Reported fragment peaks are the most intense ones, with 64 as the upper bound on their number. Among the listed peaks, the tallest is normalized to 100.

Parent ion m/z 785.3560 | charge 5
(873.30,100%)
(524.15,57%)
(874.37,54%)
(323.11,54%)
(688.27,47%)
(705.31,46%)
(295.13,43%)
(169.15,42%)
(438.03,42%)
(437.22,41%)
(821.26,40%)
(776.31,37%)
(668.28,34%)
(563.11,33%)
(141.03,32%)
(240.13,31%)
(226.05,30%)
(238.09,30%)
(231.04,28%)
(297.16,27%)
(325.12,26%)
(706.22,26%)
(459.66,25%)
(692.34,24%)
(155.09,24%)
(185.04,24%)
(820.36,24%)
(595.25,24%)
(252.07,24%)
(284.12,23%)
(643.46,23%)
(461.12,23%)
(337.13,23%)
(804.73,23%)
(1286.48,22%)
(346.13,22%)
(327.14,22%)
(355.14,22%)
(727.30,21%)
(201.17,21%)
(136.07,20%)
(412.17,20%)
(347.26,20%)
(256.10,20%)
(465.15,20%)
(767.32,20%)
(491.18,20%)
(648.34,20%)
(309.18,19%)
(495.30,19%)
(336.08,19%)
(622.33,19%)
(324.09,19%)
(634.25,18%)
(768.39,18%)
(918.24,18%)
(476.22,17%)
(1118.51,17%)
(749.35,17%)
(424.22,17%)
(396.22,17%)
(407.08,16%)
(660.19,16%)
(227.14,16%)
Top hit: no confident match

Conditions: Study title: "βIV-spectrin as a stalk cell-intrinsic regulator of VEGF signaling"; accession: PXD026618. Species: Mus musculus. Experimental condition: material: endothelial cells; extract: phosphopeptide enrichment, TiO2. Instrument = Orbitrap Fusion Lumos. Fragment tolerance: 0.5 m/z.